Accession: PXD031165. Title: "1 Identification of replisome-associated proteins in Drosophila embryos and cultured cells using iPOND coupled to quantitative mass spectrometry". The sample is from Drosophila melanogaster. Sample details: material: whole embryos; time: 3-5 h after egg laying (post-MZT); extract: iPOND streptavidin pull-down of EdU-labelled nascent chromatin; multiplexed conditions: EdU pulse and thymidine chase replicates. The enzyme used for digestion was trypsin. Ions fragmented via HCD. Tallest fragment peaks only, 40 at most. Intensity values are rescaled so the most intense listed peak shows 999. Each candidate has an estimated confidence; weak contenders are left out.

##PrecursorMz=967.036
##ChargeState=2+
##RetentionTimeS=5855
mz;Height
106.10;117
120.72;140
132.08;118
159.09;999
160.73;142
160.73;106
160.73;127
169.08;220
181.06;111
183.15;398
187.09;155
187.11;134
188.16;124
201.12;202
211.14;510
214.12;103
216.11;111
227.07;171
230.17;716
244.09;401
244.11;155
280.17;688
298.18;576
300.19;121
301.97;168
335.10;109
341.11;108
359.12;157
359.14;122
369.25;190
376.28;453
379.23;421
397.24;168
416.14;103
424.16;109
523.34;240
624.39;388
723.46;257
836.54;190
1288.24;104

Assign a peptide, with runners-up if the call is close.
NEDGWVPLSVLVTFK[+229.1629]
ID confidence: 99%
Also possible: n/a

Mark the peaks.
159.09  immonium W
227.07  b2-NH3
230.17  intact tag
244.09  b2
280.17  PLS-H2O internal
298.18  PLS internal
300.19  LSV internal
341.11  b3-H2O
359.12  b3
359.14  DGW internal
376.28  y1
397.24  VPLS internal
416.14  b4
523.34  y2
624.39  y3
723.46  y4
836.54  y5

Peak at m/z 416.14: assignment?
The ion b4 accounts for m/z 416.14: the first 4 residues (NEDG), charge 1+.

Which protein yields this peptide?
La protein homolog (La, P40796), residues 80 to 94.

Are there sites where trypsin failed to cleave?
No missed cleavages.